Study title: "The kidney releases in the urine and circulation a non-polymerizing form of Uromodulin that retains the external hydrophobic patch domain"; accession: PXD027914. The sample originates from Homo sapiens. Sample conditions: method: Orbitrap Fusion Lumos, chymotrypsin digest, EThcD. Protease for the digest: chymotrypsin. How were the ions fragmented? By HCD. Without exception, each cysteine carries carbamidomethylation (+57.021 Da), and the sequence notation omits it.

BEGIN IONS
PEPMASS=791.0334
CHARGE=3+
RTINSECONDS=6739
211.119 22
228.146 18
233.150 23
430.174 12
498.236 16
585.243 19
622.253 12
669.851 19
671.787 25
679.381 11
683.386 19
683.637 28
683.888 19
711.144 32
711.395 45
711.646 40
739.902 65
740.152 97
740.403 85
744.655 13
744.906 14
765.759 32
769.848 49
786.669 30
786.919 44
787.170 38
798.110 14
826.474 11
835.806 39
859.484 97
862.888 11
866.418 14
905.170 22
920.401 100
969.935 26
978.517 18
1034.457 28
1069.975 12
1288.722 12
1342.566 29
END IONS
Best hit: CSACHNERLDVPVWDVEATL
Probability correct: 90%
Molecular formula: C100H155N29O34S2
Calculated monoisotopic mass: 2370.0733 Da
Bonds covered: 8 of 19
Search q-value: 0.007
Organism: Homo sapiens
Observed mass: 2370.078 Da
Order not fixed by the main ion series: C1-D10, P12-V13, T19-L20
Identified fragments: 233.15: y2; 498.24: int(PVWD); 622.25: b10++; 671.79: b11++; 769.85: b13++; 862.89: b14++; 920.40: b15++; 969.94: b16++; 1034.46: b17++; 1069.98: b18++; 1342.57: b11